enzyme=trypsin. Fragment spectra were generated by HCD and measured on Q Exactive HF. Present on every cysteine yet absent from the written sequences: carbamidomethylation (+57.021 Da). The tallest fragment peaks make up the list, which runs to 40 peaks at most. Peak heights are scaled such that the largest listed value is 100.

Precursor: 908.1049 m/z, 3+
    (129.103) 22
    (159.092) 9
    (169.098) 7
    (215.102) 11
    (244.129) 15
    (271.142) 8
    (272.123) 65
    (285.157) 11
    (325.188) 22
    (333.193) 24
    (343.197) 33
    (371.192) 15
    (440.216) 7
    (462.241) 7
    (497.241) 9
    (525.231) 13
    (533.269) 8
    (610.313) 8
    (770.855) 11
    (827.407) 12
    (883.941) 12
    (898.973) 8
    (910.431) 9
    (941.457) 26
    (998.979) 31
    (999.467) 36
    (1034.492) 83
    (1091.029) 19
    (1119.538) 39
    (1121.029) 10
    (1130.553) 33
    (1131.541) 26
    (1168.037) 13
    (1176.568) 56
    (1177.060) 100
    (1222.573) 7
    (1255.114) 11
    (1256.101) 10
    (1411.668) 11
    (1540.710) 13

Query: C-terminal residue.
The residue is lysine (K).

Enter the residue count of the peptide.
It contains 26 residues.

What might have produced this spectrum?
1) VDGVNGLADDLIESGHPENASVAEWK (0.99)

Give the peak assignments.
333.193 y2 | 462.241 y3 | 533.269 y4 | 1130.553 y10 | 1411.668 y13 | 1540.710 y14 | 770.855 y14++ | 827.407 y15++ | 883.941 y16++ | 941.457 y17++ | 998.979 y18++ | 1034.492 y19++ | 1091.029 y20++ | 1119.538 y21++ | 1176.568 y22++ | 215.102 b2 | 272.123 b3 | 371.192 b4 | 129.103 y1-H2O | 1168.037 y22-NH3++ | 525.231 b6-NH3 | 244.129 a3 | 343.197 a4 | 271.142 internal GVN | 285.157 internal NGL | 159.092 imm(W) | 1177.060 y22++ 13C